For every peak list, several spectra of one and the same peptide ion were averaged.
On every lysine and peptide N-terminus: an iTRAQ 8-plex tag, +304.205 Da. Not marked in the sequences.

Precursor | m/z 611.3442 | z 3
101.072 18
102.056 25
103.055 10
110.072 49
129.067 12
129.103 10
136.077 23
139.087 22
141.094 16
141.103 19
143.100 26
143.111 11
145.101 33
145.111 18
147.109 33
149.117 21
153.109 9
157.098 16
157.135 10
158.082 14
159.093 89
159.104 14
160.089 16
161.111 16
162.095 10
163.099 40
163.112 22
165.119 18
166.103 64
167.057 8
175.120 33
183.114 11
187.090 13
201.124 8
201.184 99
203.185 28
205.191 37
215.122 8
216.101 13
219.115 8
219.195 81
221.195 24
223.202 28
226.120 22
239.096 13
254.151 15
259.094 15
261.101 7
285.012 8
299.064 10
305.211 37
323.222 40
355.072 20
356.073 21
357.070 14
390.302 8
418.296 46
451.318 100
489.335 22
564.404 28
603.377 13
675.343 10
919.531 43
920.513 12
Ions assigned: 418.296 (b1), 305.211 (cleaved tag), 175.120 (y1), 102.056 (Imm-E), 489.335 (b2), 101.072 (Imm-Q), 603.377 (b3), 675.343 (y6), 390.302 (a1)
Best hit: IANLEAQLAEAQTR [90%]
Mods: only the fixed ones | Formula: C71[13C]7H134N23[15N]O26 | Matched intensity: 13% | Backbone bonds with an ion: 5 of 13 | Order taken from the database: L4-L8, A9-T13

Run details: The sample analysed here came from Escherichia coli. Tandem mass spectra were obtained by HCD.